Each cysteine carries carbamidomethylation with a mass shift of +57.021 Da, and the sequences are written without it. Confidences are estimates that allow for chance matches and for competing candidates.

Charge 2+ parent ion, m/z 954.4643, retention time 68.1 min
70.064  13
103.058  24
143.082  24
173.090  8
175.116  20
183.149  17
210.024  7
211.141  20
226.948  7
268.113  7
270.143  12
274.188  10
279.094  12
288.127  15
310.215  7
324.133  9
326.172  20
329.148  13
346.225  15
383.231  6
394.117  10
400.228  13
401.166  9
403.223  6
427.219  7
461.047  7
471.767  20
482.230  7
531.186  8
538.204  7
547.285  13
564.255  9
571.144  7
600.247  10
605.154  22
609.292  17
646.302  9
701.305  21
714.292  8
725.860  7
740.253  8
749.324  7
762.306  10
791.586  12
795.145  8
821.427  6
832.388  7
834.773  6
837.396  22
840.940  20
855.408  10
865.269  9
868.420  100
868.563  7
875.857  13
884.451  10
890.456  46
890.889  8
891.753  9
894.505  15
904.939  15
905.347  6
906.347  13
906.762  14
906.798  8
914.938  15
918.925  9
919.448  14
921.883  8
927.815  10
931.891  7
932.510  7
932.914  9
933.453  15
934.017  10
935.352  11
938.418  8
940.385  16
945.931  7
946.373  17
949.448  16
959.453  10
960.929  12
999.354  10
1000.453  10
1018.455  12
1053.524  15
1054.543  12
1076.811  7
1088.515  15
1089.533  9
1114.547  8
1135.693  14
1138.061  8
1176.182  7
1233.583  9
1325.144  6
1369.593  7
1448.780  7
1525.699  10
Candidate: TAPIDEDIYLETGSEVR, high, 99%
Modified residues: none; Formula: C82H130N20O32; Monoisotopic mass: 1906.9160 Da; Precursor error: -1.0 ppm; Intensity explained: 28%; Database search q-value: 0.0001; Protein match: Pyruvate kinase (pyk, I3R2N6); Protein positions: 74-90; Taxon: Haloferax mediterranei; Observed mass: 1906.914 Da
Peak annotations:
imm(P) 70.064
b2 173.090
y1 175.116
b3 270.143
y2 274.188
PID internal 326.172
b4 383.231
y3 403.223
y5 547.285
b6-H2O 609.292
b8-H2O 837.396
b8 855.408
y15++ 868.420
y8 890.456
b9-H2O 1000.453
b9 1018.455
y9 1053.524
y13 1525.699

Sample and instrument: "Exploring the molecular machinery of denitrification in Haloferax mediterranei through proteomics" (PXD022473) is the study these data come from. Source organism: Haloferax mediterranei ATCC 33500. Conditions of this sample: strain: R-4 (ATCC 33500); material: membrane fraction (detergent micelles); genotype: wild type; treatment: anaerobic with 50 mM nitrate (denitrifying); time: 6 days anaerobic incubation; medium: 20% salt water with 0.5% yeast extract; extract: Triton X-100 solubilised membrane proteins; method: reversed-phase peptide LC, positive ESI QTOF, Auto MS/MS. Digestion protease: trypsin. Fragmentation method: CID.